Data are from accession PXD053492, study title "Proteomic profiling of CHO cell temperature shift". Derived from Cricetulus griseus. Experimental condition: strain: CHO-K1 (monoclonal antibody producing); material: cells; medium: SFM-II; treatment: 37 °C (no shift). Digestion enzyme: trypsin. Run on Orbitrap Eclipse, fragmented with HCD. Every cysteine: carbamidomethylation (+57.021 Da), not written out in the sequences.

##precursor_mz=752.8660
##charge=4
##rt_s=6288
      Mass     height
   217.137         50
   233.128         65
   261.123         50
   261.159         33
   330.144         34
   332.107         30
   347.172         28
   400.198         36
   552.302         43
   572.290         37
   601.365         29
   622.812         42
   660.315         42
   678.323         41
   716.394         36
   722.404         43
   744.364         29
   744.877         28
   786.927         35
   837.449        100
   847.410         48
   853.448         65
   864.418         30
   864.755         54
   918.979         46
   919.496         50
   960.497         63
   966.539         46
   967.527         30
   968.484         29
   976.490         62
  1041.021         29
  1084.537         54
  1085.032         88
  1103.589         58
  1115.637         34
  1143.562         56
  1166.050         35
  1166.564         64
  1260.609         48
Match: QAFAPYYSEDYTENLLHLHDAEIIR [0.99]
Formula: C137H198N34O43
Calculated monoisotopic mass: 3007.4352 Da
Precursor error: -0.1 ppm
From protein: Protein regulator of cytokinesis 1 isoform X1 (Prc1, A0A9J7FMG0)
Position in protein: 316-340
Order not fixed by the main ion series: Q1-F3, P5-Y6, N14-L16, A21-R25
Labelled peaks:
  233.128 internal PY-CO
  261.123 internal PY
  330.144 b3-NH3
  332.107 internal SED
  347.172 b3
  400.198 b4-H2O
  552.302 y9²⁺
  601.365 y5
  660.315 b6-H2O
  678.323 b6
  716.394 y6
  722.404 y12²⁺
  786.927 y13²⁺
  837.449 y14²⁺
  853.448 y7
  864.418 y21³⁺
  864.755 y21³⁺ M+1
  918.979 y15²⁺
  966.539 y8
  976.490 y16²⁺
  1041.021 y17²⁺
  1084.537 y18²⁺
  1085.032 y18²⁺ M+1
  1103.589 y9
  1166.050 y19²⁺